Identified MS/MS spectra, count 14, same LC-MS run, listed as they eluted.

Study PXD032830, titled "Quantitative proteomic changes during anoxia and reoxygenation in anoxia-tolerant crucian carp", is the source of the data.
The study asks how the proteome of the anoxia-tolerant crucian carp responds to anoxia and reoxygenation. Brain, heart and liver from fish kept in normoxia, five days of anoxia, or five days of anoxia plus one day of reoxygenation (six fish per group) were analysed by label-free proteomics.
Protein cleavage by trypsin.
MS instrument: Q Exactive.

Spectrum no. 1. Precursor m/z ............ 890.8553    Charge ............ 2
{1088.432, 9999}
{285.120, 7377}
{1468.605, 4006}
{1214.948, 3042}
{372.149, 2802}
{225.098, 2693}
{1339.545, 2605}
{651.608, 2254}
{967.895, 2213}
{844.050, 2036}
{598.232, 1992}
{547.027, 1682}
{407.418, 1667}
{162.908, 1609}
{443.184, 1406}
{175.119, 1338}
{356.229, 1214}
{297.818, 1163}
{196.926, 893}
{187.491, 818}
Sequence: SGGSYRDSYDSYASHE (prob. 90%)
Identified fragments: 225.098 -> internal-SH | 285.120 -> y2 | 372.149 -> y3 | 443.184 -> y4 | 1088.432 -> b10

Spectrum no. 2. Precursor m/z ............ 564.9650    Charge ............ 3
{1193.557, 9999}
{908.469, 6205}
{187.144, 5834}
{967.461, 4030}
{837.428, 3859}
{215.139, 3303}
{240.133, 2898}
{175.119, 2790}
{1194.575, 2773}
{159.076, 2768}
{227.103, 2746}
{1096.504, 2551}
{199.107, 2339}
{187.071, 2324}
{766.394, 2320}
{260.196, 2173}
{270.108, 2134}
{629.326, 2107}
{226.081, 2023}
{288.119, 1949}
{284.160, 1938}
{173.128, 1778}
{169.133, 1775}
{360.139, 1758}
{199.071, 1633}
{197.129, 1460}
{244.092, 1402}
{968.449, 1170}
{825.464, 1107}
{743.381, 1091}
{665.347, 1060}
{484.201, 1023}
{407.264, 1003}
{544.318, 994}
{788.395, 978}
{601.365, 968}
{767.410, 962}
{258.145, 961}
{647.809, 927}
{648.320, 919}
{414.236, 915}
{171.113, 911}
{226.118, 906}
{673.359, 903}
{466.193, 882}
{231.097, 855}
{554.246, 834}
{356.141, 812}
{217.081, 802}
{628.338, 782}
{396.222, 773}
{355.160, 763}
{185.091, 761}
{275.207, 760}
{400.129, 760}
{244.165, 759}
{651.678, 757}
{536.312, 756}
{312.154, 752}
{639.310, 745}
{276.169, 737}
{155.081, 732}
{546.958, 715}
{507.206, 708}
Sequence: GVKENEKAATEEFLK (prob. 99%)
Identified fragments: 199.107 -> b4-NH3^2 | 260.196 -> y2 | 360.139 -> internal-TEE | 396.222 -> b4-H2O | 407.264 -> y3 | 414.236 -> b4 | 507.206 -> internal-TEEF | 536.312 -> y4 | 639.310 -> b6-H2O | 648.320 -> y5-NH3 | 665.347 -> y5 | 766.394 -> y6 | 767.410 -> b7-H2O | 837.428 -> y7 | 908.469 -> y8

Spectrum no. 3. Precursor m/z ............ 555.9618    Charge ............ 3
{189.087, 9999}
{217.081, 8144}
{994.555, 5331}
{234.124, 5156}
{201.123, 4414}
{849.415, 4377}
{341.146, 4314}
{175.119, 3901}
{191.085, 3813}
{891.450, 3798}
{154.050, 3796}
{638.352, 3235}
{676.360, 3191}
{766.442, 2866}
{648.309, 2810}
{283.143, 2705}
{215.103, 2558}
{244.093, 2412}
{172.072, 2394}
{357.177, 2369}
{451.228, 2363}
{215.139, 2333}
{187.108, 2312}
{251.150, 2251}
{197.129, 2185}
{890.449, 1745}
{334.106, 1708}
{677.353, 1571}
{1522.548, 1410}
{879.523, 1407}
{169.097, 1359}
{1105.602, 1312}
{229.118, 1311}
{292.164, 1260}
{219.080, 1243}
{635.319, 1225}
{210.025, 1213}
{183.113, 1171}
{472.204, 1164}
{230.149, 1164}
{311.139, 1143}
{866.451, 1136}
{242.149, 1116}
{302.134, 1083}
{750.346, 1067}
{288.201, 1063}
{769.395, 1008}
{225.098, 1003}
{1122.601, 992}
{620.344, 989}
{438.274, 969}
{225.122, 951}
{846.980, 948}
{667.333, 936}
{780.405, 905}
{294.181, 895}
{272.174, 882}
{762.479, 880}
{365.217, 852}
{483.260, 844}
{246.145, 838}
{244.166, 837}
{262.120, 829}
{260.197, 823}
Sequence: SEVDLQDIKAEYKK (prob. 99%)
Identified fragments: 189.087 -> a2 | 217.081 -> b2 | 357.177 -> internal-DLQ | 438.274 -> y3 | 472.204 -> internal-DLQD | 620.344 -> y5-H2O | 638.352 -> y5 | 766.442 -> y6 | 879.523 -> y7 | 994.555 -> y8 | 1105.602 -> y9-NH3 | 1122.601 -> y9

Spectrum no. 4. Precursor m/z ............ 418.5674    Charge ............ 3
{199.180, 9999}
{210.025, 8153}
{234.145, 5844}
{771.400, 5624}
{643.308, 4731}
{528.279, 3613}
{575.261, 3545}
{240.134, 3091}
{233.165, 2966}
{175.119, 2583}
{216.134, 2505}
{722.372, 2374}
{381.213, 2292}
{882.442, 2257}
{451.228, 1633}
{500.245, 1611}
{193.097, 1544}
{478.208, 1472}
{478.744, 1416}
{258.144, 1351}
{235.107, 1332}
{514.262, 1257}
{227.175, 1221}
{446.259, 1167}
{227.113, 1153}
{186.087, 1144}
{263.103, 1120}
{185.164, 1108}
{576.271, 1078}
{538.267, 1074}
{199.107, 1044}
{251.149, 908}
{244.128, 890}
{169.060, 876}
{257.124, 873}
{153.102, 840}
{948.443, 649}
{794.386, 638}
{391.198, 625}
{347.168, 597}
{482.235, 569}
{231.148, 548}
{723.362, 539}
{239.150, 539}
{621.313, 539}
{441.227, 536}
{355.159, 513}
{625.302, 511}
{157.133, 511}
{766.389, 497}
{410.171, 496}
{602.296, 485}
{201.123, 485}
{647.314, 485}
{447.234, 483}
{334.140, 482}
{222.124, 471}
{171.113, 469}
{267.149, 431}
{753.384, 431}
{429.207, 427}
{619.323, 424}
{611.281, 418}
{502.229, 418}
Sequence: LIAGQKDFFSK (prob. 99%)
Identified fragments: 186.087 -> internal-GQ | 199.180 -> a2 | 216.134 -> y2-H2O | 227.175 -> b2 | 234.145 -> y2 | 235.107 -> internal-FS | 244.128 -> internal-KD | 257.124 -> internal-AGQ | 263.103 -> internal-DF | 381.213 -> y3 | 391.198 -> internal-KDF | 410.171 -> internal-DFF | 429.207 -> internal-GQKD | 441.227 -> y7-H2O^2 | 478.744 -> y8^2 | 514.262 -> y9^2 | 528.279 -> y4 | 538.267 -> internal-KDFF | 625.302 -> y5-H2O | 643.308 -> y5 | 753.384 -> y6-H2O | 771.400 -> y6 | 882.442 -> y7-NH3

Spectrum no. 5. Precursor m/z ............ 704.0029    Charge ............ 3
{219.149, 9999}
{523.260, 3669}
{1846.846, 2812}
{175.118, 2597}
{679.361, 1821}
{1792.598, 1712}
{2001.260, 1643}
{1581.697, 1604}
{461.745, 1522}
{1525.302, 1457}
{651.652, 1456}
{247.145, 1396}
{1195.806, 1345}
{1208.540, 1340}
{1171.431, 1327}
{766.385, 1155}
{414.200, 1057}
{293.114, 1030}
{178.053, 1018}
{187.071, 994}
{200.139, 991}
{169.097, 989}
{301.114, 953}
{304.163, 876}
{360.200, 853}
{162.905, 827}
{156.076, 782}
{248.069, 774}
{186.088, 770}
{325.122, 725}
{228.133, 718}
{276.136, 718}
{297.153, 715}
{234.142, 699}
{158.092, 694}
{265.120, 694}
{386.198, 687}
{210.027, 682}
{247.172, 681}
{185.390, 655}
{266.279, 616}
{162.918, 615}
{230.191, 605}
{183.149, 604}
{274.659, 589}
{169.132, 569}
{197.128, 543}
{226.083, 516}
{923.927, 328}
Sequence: VFGENIYYSDKDRYQGR (prob. 90%)
Identified fragments: 158.092 -> y1-NH3 | 175.118 -> y1 | 186.088 -> internal-QG | 187.071 -> internal-GE | 200.139 -> internal-NI-CO | 219.149 -> a2 | 228.133 -> internal-NI | 247.145 -> b2 | 301.114 -> internal-GEN | 304.163 -> b3 | 360.200 -> y3 | 414.200 -> internal-GENI | 461.745 -> y7^2 | 523.260 -> y4 | 679.361 -> y5

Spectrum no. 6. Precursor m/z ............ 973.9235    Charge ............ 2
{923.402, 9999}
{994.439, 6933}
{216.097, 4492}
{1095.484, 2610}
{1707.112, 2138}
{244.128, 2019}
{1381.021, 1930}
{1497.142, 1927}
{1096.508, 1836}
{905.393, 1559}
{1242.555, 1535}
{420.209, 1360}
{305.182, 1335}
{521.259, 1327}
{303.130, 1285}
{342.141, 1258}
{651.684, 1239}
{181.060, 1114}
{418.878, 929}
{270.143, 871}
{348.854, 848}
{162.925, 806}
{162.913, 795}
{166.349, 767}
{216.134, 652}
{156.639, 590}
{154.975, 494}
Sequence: SQSGVMDFTAGGSSNTDTGK (prob. 90%)
Identified fragments: 216.097 -> b2 | 244.128 -> internal-SGV | 303.130 -> b3 | 305.182 -> y3 | 342.141 -> b4-H2O | 420.209 -> y4 | 521.259 -> y5 | 905.393 -> y10-H2O | 923.402 -> y10 | 994.439 -> y11 | 1095.484 -> y12 | 1242.555 -> y13

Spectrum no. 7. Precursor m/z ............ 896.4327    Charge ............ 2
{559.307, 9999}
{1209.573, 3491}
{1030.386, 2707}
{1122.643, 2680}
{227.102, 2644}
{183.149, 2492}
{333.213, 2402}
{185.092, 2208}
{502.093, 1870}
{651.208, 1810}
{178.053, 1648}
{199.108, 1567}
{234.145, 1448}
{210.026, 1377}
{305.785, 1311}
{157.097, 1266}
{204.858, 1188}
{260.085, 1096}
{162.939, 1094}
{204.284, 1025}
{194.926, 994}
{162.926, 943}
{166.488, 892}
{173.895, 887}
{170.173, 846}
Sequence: SPTPLSGAQAC(cam)YPEVSK (prob. 90%)
Identified fragments: 157.097 -> a2 | 185.092 -> b2 | 199.108 -> internal-PT | 227.102 -> internal-PE | 234.145 -> y2 | 333.213 -> y3 | 559.307 -> y5

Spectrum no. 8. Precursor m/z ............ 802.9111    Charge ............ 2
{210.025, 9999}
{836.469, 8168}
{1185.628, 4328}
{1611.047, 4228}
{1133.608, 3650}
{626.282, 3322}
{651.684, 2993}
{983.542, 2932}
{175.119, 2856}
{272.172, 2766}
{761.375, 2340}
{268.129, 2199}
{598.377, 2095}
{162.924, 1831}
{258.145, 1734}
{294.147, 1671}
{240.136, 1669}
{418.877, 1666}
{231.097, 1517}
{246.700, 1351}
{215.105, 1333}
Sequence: VASYSNFTHNVLPR (prob. 90%)
Identified fragments: 175.119 -> y1 | 240.136 -> b3-H2O | 258.145 -> b3 | 272.172 -> y2 | 836.469 -> y7 | 983.542 -> y8

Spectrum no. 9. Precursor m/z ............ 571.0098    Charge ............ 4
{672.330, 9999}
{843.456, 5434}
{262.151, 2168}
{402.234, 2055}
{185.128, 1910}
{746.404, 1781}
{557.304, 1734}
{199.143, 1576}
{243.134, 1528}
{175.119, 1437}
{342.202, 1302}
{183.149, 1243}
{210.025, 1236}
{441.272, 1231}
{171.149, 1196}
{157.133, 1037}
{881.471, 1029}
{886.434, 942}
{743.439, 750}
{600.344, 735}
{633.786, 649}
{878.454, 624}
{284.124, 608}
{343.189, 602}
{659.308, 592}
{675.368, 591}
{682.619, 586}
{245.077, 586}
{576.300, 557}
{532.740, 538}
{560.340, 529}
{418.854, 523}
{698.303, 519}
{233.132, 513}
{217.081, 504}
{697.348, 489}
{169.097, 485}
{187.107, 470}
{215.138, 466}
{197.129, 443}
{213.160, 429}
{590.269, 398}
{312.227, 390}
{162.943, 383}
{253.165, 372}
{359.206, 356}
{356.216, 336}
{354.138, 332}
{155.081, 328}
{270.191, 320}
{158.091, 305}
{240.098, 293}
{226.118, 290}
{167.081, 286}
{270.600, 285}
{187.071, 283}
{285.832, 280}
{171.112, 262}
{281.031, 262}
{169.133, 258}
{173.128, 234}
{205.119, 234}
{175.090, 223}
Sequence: LRGTEDVDEAMQEMREESR (prob. 99%)
Identified fragments: 158.091 -> y1-NH3 | 175.119 -> y1 | 226.118 -> y5^3 | 253.165 -> b2-NH3 | 262.151 -> y2 | 270.191 -> b2 | 532.740 -> y8^2 | 557.304 -> b5 | 633.786 -> y10^2 | 659.308 -> y5-NH3 | 672.330 -> b6 | 698.303 -> y11^2 | 886.434 -> b8

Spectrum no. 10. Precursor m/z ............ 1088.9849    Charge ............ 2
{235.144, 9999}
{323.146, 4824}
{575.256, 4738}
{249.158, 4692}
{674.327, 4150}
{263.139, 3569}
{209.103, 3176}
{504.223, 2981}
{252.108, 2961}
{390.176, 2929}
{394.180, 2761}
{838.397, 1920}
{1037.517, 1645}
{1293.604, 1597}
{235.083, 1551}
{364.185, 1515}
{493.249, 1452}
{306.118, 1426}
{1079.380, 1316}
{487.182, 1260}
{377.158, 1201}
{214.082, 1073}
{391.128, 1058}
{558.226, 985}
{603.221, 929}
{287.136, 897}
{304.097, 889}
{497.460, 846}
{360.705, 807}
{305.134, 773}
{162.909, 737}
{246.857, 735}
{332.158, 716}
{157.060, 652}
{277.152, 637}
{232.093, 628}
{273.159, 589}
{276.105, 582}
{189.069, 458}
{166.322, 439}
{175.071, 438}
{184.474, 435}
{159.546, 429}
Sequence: YVSSGMDGSAGQSLYVANHAY (prob. 90%)
Identified fragments: 157.060 -> internal-SS-H2O | 175.071 -> internal-SS | 189.069 -> internal-GM | 209.103 -> internal-HA | 214.082 -> internal-SSG-H2O | 232.093 -> internal-SSG | 235.144 -> a2 | 249.158 -> internal-LY-CO | 252.108 -> internal-NH | 263.139 -> b2 | 277.152 -> internal-LY | 304.097 -> internal-GMD | 323.146 -> internal-ANH | 332.158 -> b3-H2O | 364.185 -> internal-SLY | 390.176 -> y3 | 391.128 -> internal-SGMD | 394.180 -> internal-ANHA | 504.223 -> y4 | 558.226 -> y5-NH3 | 575.256 -> y5 | 674.327 -> y6 | 1037.517 -> y9 | 1293.604 -> y12

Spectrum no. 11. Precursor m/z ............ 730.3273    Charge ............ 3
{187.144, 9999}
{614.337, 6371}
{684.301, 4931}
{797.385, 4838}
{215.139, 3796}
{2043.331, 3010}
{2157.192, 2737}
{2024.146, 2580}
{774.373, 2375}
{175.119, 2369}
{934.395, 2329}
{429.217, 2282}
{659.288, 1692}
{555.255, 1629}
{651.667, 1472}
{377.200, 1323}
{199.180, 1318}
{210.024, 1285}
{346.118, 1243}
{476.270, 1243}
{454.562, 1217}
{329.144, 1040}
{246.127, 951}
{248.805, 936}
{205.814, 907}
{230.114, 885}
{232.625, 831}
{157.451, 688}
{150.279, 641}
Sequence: ERPGDEILC(cam)NAC(cam)C(cam)PGWVR (prob. 90%)
Identified fragments: 175.119 -> y1 | 346.118 -> internal-C(cam)NA | 555.255 -> b5 | 614.337 -> y5 | 684.301 -> b6 | 774.373 -> y6 | 797.385 -> b7 | 934.395 -> y7

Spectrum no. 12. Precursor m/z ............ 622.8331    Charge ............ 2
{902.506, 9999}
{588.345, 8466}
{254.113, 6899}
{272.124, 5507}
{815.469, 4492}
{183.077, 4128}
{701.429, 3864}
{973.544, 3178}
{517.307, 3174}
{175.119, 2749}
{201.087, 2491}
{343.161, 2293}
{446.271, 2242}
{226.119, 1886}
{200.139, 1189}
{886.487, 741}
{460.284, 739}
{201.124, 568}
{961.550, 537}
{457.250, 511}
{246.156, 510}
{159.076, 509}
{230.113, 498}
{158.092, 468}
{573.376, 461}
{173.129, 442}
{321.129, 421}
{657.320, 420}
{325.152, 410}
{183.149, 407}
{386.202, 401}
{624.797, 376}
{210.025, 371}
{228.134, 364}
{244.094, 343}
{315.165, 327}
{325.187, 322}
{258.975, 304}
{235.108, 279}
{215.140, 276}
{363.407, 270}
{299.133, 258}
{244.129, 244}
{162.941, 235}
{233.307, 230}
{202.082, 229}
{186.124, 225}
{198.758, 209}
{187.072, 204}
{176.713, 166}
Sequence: (ac)-ASAASNLAASIAR (prob. 99%)
Identified fragments: 158.092 -> y1-NH3 | 159.076 -> internal-SA | 173.129 -> internal-SI-CO | 175.119 -> y1 | 183.077 -> b2-H2O | 200.139 -> internal-NL-CO | 201.087 -> b2 | 201.124 -> internal-SI | 202.082 -> internal-SN | 228.134 -> internal-NL | 230.113 -> internal-SAA | 244.129 -> a3 | 246.156 -> y2 | 254.113 -> b3-H2O | 272.124 -> b3 | 315.165 -> a4 | 325.152 -> b4-H2O | 343.161 -> b4 | 386.202 -> internal-ASNL | 446.271 -> y4 | 517.307 -> y5 | 588.345 -> y6 | 657.320 -> b7 | 701.429 -> y7 | 815.469 -> y8 | 902.506 -> y9 | 973.544 -> y10

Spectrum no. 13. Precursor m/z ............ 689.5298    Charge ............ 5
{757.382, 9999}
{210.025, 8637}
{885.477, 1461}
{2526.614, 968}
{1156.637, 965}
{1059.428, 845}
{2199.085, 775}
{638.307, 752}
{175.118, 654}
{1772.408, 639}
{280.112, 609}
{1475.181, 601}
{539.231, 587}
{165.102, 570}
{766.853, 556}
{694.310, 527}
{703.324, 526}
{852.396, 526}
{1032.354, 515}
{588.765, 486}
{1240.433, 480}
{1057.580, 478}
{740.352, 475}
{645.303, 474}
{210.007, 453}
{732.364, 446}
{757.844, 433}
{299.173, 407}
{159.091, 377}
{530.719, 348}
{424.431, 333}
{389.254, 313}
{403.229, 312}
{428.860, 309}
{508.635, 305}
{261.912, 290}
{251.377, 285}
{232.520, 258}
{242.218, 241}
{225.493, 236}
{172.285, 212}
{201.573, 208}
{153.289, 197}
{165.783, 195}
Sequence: EGSTHNWQHVIDQIGMFC(cam)FTGLKPEQVER (prob. 90%)
Identified fragments: 159.091 -> Imm-W | 175.118 -> y1 | 299.173 -> internal-QIG | 403.229 -> y3 | 530.719 -> b9-NH3^2 | 539.231 -> b9^2 | 588.765 -> b10^2 | 645.303 -> b11^2 | 694.310 -> b12-NH3^2 | 732.364 -> y12^2 | 740.352 -> y6-NH3 | 757.382 -> y6 | 757.844 -> b13-H2O^2 | 766.853 -> b13^2 | 885.477 -> y7 | 1059.428 -> b9-H2O | 1156.637 -> y10

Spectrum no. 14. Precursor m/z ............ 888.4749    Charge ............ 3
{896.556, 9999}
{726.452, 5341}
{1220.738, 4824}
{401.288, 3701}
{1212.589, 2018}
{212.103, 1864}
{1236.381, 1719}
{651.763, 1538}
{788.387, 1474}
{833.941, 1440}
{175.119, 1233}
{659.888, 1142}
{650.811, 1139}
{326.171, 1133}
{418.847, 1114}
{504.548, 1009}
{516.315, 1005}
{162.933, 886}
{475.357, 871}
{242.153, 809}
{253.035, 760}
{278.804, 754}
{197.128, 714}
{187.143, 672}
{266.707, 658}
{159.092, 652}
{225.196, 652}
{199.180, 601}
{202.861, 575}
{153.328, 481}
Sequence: YNKDLTPDQGPDVPNIGLPLDLLR (prob. 90%)
Identified fragments: 175.119 -> y1 | 197.128 -> internal-VP | 212.103 -> internal-PN | 326.171 -> internal-PLD | 401.288 -> y3 | 516.315 -> y4 | 726.452 -> y6 | 896.556 -> y8 | 1220.738 -> y11